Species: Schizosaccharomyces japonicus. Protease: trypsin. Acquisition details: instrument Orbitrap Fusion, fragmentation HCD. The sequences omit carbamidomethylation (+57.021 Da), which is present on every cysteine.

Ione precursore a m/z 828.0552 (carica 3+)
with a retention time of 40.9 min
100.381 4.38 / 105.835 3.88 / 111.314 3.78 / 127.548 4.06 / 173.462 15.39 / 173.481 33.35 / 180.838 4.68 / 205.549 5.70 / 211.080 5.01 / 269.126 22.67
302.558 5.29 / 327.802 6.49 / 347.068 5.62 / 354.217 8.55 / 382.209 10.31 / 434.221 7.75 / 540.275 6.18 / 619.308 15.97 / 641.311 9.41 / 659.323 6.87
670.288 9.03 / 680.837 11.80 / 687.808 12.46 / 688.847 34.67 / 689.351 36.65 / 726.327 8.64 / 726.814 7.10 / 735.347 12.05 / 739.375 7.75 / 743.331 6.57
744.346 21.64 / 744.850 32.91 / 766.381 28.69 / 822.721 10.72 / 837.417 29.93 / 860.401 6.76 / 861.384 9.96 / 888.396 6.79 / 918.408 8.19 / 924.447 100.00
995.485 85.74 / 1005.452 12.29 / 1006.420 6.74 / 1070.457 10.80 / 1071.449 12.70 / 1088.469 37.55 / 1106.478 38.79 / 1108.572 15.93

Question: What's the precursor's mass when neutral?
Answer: Evaluating 3 × (m/z − 1.00728) gives 2481.144 Da.

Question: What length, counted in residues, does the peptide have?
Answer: A total of 25 residues.

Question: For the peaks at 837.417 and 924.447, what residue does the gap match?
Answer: The difference is 87.030, which corresponds to serine (S), residue mass 87.032.

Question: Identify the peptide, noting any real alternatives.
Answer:
1. FSVSHTSN[Deamidated]GSTPGNLASAFNASAEK [0.95]

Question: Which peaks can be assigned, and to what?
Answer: [(924.447, "y9"), (995.485, "y10"), (1106.478, "b11"), (1088.469, "b11-H2O"), (689.351, "y14++ M+1"), (688.847, "y14++"), (744.850, "b15++ M+1"), (837.417, "y8"), (766.381, "y7"), (269.126, "PGN internal"), (744.346, "b15++"), (619.308, "y6"), (1108.572, "y11"), (687.808, "b14++"), (1005.452, "b10"), (735.347, "b15-H2O++"), (382.209, "PGNL internal"), (861.384, "b8"), (641.311, "b6-H2O"), (918.408, "b9"), (434.221, "y4"), (739.375, "y15++"), (659.323, "b6"), (860.401, "y18-NH3++")]

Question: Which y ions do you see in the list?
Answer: y4, y6, y7, y8, y9, y10, y11, y14 and y15.

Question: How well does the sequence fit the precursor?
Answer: The mass error is +1.2 ppm, as the calculated m/z is 828.0542.

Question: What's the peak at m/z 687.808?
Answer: The signal at m/z 687.808 corresponds to b14++, namely the first 14 residues (FSVSHTSNGSTPGN), charge 2+.